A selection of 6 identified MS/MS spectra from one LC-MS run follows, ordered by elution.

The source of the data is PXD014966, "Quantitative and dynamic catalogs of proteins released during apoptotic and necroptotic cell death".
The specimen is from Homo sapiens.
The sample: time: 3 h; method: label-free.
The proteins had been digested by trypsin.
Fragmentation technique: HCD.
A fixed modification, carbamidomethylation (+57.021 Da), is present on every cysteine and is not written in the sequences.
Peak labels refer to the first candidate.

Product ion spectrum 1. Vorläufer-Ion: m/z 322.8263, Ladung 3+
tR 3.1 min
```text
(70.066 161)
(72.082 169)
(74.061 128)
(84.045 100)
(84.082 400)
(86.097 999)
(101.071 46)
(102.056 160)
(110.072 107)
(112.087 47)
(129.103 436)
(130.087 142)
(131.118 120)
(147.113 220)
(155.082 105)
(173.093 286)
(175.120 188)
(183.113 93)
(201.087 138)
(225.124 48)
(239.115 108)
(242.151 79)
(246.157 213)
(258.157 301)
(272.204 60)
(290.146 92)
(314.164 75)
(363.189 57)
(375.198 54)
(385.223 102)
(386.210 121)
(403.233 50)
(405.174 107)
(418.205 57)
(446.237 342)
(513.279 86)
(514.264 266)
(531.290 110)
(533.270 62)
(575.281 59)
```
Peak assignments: 147.113 [y1], 74.061 [y1 2+], 363.189 [y3], 239.115 [b2], 129.103 [y1-H2O], 130.087 [y1-NH3], 173.093 [y3-H2O 2+], 72.082 [V immonium], 84.045 [E-H2O immonium], 84.082 [K-NH3 immonium], 102.056 [E immonium], 110.072 [H immonium]
Top hit: THEHVSEK
Confidence: 90%
Modifications: none; Theoretical neutral mass: 965.4567 Da; Share of listed intensity explained: 36%

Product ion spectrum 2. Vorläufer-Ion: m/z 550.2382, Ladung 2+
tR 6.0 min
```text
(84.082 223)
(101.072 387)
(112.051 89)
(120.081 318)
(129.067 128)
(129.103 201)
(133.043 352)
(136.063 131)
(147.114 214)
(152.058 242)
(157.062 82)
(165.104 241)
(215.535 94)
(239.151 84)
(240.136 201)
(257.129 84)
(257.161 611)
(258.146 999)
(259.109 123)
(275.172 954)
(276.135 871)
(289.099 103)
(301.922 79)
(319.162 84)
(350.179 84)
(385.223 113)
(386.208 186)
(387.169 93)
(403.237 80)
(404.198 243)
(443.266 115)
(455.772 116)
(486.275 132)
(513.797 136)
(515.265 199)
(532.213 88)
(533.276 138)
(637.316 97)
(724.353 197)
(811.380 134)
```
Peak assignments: 147.114 [y1], 637.316 [y7], 319.162 [y7 2+], 724.353 [y8], 811.380 [y9], 129.067 [b2], 289.099 [b3], 129.103 [y1-H2O], 101.072 [a2], 84.082 [K-NH3 immonium], 133.043 [C(cam) immonium]
Top hit: GACSSSGATSSK
Confidence: 90%
Modifications: only the fixed ones; Theoretical neutral mass: 1098.4612 Da; Share of listed intensity explained: 23%

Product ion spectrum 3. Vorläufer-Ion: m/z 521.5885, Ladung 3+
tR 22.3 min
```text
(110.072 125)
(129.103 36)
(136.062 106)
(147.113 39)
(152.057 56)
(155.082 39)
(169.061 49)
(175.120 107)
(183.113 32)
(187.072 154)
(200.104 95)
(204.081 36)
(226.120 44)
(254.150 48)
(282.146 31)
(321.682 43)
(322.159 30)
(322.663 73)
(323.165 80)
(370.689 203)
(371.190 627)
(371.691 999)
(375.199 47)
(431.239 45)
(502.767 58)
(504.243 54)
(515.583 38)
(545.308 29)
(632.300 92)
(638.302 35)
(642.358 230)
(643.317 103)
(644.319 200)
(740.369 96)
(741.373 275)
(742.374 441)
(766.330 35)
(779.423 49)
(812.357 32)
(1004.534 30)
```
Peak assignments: 175.120 [y1], 545.308 [y5], 642.358 [y6], 321.682 [y6 2+], 779.423 [y7], 1004.534 [y9], 502.767 [y9 2+], 200.104 [b2], 638.302 [y11-NH3 2+], 766.330 [b7-H2O], 515.583 [precursor-H2O 3+], 110.072 [H immonium]
Top hit: QAAQCPQHPGEALR
Confidence: 90%
Modifications: only the fixed ones; Theoretical neutral mass: 1561.7420 Da; Share of listed intensity explained: 18%

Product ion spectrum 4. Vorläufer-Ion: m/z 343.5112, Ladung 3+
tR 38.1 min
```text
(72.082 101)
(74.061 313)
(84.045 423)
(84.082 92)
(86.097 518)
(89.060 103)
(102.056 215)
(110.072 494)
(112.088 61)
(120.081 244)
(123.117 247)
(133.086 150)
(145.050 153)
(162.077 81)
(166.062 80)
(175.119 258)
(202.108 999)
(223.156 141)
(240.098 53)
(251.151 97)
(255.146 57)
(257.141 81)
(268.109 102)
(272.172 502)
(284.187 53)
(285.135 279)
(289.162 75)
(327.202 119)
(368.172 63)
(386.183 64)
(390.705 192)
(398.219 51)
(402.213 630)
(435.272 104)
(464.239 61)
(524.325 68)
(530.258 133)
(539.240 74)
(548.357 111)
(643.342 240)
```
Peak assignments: 175.119 [y1], 272.172 [y2], 530.258 [y4], 643.342 [y5], 390.705 [y6 2+], 464.239 [y7 2+], 386.183 [b3], 255.146 [y2-NH3], 368.172 [b3-H2O], 74.061 [a1], 398.219 [int(FHI)], 84.045 [E-H2O immonium], 86.097 [L/I immonium], 102.056 [E immonium], 110.072 [H immonium], 112.088 [R-NH3 immonium], 120.081 [F immonium]
Top hit: TFHIEEPR
Confidence: 99%
Modifications: none; Theoretical neutral mass: 1027.5087 Da; Share of listed intensity explained: 49%

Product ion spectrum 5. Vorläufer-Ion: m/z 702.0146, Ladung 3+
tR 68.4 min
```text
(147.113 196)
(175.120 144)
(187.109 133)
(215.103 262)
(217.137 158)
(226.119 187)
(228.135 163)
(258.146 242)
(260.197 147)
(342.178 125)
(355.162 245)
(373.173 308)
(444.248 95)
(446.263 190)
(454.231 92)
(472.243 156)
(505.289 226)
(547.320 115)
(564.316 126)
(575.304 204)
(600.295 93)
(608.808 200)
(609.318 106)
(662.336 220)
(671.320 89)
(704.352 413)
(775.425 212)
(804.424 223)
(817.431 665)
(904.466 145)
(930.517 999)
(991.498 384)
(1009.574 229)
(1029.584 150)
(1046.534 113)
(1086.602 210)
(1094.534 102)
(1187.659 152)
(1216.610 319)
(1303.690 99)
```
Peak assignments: 147.113 [y1], 662.336 [y6], 775.425 [y7], 904.466 [y8], 991.498 [y9], 1216.610 [y11], 608.808 [y11 2+], 228.135 [b3], 342.178 [b4], 600.295 [y11-NH3 2+]
Top hit: GGINLTATCPQSELDAETVK
Confidence: 90%
Modifications: only the fixed ones; Theoretical neutral mass: 2103.0154 Da; Share of listed intensity explained: 24%
Likely also present: VDTGVILEEGELK, 2+, precursor 701.38. Ions: 215.103 [b2], 260.197 [y2], 373.173 [b4], 446.263 [y4], 472.243 [b5], 575.304 [y5], 704.352 [y6], 817.431 [y7], 930.517 [y8], 1029.584 [y9], 1086.602 [y10], 1187.659 [y11]

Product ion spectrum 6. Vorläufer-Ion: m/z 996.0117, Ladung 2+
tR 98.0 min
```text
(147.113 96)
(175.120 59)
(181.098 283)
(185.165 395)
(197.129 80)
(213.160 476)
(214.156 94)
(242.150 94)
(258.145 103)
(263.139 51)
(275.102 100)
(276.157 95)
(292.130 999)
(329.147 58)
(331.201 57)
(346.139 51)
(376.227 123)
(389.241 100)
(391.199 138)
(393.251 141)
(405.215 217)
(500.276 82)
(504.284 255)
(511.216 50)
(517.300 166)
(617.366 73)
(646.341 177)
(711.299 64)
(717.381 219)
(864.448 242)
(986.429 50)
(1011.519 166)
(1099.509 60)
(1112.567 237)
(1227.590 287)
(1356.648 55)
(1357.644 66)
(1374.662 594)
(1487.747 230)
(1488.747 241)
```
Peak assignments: 147.113 [y1], 276.157 [y2], 389.241 [y3], 517.300 [y4], 646.341 [y5], 717.381 [y6], 864.448 [y7], 1011.519 [y8], 1112.567 [y9], 1227.590 [y10], 1374.662 [y11], 1487.747 [y12], 213.160 [b2], 376.227 [b3], 504.284 [b4], 617.366 [b5], 258.145 [y2-H2O], 500.276 [y4-NH3], 1356.648 [y11-H2O], 1357.644 [y11-NH3], 185.165 [a2], 214.156 [int(QI-CO)], 242.150 [int(QI)], 263.139 [int(VY)], 292.130 [int(YQ)], 329.147 [int(AEQ)], 391.199 [int(VYQ)], 405.215 [int(YQI)], 1488.747 [y12 isotope]
Top hit: LVYQIFDTFFAEQIEK
Confidence: 99%
Modifications: none; Theoretical neutral mass: 1990.0088 Da; Share of listed intensity explained: 86%